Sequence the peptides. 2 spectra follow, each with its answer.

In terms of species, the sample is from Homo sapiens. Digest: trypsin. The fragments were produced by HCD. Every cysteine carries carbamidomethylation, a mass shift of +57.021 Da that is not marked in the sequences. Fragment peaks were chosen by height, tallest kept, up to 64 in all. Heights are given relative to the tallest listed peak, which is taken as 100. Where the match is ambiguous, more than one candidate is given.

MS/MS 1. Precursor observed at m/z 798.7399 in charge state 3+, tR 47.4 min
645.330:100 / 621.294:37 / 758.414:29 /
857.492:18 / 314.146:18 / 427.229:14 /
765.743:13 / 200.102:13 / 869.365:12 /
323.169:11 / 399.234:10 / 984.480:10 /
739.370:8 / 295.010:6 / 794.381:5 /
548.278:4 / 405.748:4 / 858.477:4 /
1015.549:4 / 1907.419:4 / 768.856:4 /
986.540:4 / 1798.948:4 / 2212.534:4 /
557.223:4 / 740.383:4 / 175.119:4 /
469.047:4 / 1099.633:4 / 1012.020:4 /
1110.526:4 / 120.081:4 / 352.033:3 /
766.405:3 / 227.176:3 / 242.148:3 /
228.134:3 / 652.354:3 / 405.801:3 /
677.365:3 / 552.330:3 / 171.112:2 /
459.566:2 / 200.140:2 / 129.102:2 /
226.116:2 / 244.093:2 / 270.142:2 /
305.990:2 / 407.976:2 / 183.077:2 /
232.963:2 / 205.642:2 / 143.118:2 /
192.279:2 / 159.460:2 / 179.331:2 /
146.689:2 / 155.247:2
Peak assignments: 175.119 (y1) | 183.077 (b2-NH3) | 200.102 (b2) | 200.140 (int(NL-CO)) | 228.134 (int(NL)) | 242.148 (int(LQ)) | 244.093 (int(EN)) | 314.146 (b3) | 323.169 (y6^2+) | 399.234 (a4) | 427.229 (b4) | 548.278 (y5) | 557.223 (int(PENTD)) | 645.330 (y6) | 739.370 (b7) | 758.414 (y7)
Candidates:
1. AQNLPQSPENTDLQVIPGSQTR as its M+1 isotope | 85%
Intensity explained: 52% | Order not fixed by the main ion series: A1-Q2, P5-S7, P8-V15, G18-T21

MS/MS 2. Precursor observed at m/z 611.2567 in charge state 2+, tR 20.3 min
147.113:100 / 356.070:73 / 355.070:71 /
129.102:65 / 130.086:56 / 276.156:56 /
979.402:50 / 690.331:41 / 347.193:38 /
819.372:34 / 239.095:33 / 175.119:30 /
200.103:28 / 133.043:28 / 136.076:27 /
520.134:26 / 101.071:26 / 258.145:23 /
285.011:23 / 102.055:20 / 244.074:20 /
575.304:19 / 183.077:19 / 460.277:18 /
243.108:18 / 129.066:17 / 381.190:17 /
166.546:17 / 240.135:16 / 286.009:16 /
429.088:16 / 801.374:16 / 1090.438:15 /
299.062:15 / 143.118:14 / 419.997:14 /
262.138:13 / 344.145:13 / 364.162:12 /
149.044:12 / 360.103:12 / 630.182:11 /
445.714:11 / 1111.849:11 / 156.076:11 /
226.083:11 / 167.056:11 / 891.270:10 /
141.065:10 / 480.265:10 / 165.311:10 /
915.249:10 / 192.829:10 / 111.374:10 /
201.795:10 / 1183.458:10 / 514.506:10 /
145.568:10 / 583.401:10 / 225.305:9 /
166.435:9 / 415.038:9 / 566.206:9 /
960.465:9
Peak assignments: 101.071 (immonium Q) | 102.055 (immonium E) | 129.102 (y1-H2O) | 130.086 (y1-NH3) | 133.043 (immonium C(cam)) | 147.113 (y1) | 226.083 (b2-NH3) | 243.108 (b2) | 258.145 (y2-H2O) | 276.156 (y2) | 344.145 (int(DDL)) | 347.193 (y3) | 360.103 (int(EDD)) | 460.277 (y4) | 520.134 (int(CEDD)) | 575.304 (y5) | 630.182 (b5-NH3) | 690.331 (y6) | 819.372 (y7) | 979.402 (y8) | 1090.438 (y9-NH3)
Candidates:
1. (+43.01)-AQCEDDLAEK | 99%
Mass error: +0.7 ppm | Intensity explained: 48% | Order not fixed by the main ion series: A1-Q2